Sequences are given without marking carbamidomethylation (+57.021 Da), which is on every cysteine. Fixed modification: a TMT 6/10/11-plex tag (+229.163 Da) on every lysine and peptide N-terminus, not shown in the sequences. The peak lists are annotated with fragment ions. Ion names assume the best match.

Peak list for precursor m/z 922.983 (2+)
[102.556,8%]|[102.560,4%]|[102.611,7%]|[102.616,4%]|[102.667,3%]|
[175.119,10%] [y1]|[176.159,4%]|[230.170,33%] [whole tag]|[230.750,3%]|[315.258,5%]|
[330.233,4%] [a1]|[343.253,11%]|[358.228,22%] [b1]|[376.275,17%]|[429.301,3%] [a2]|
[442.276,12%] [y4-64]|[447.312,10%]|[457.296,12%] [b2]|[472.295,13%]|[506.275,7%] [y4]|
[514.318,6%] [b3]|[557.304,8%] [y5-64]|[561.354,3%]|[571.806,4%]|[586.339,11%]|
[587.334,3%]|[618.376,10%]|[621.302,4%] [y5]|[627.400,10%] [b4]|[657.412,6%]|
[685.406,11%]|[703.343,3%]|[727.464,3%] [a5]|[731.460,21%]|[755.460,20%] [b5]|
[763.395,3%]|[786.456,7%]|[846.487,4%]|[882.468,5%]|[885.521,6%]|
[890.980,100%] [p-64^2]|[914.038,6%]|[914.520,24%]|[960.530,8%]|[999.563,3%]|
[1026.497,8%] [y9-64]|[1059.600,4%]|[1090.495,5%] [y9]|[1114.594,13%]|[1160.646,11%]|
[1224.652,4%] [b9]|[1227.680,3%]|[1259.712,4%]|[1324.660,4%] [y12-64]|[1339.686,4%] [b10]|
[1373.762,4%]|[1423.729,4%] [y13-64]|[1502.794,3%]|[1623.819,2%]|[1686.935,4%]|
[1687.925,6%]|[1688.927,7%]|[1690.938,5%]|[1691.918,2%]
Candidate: QVGLQPAWDDM(+15.99)AIR
Assignment confidence: confident, 99%
Other contenders: none found
Modifications: oxidation on M11; Formula: C78[13C]4H130N21[15N]O24S; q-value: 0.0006; Precursor neutral mass: 1843.951 Da; Order taken from the database: P6-D9, M11-I13
Probably mixed in: LENVTVNDLGNAK (2+, m/z 923.03): y1 376.275, y2 447.312, b2 472.295, y3 561.354, b3 586.339, y4 618.376, b4 685.406, y5 731.460, b5 786.456, y6 846.487, b6 885.521, y7 960.530, b7 999.563, y8 1059.600, b8 1114.594, y9 1160.646, b9 1227.680, y10 1259.712, y11 1373.762, y12 1502.794

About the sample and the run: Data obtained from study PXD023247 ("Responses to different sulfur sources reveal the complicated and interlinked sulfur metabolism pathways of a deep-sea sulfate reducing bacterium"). The analysed material came from Oceanidesulfovibrio marinus. Sample conditions: run type: fraction series; strain: CS1; material: cells. Enzymatic digestion was performed using trypsin. Instrument used: Q Exactive Plus. Fragmentation used: HCD.